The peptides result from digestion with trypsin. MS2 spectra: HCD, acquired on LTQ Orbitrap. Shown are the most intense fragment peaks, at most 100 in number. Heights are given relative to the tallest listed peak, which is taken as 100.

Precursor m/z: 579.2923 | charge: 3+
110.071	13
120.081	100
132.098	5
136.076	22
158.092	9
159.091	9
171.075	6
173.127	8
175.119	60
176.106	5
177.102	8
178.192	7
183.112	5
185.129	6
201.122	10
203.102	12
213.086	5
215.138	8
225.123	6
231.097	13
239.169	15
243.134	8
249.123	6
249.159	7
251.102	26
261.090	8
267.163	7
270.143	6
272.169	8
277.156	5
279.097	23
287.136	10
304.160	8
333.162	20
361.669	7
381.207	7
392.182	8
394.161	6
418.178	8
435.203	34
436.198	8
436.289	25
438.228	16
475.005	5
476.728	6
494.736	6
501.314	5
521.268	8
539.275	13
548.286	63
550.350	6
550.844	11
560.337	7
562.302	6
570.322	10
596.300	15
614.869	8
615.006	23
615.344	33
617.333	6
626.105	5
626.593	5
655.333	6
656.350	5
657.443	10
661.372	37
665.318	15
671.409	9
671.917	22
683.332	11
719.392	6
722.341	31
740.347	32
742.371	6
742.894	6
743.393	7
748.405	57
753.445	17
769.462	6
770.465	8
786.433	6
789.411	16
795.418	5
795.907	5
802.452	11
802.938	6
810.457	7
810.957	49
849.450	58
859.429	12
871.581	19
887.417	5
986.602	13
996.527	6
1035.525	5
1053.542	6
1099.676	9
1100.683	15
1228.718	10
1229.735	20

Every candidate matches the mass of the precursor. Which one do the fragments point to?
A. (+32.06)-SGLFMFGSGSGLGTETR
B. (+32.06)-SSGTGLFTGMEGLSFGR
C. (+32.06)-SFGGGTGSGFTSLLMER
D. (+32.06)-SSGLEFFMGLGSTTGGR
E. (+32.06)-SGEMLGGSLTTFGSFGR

C. Tally of matched b and y ions: 2 for A, 1 for B, 17 for C, 2 for D and 1 for E.

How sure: 90%
Peak annotations: 120.081: immonium F, 158.092: y1-NH3, 173.127: internal-SL-CO, 175.119: y1, 183.112: internal-SL-H2O, 201.122: internal-SL, 239.169: a2, 249.123: internal-FT, 261.090: internal-ME, 267.163: b2, 287.136: y2-NH3, 304.160: y2, 381.207: b4, 418.178: y3-NH3, 435.203: y3, 438.228: b5, 521.268: b6-H2O, 539.275: b6, 548.286: y4, 596.300: b7, 655.333: a8, 661.372: y5, 665.318: b8-H2O, 683.332: b8, 722.341: b9-H2O, 740.347: b9, 748.405: y6, 849.450: y7, 859.429: a10, 887.417: b10, 996.527: y8, 1035.525: y9-H2O, 1053.542: y9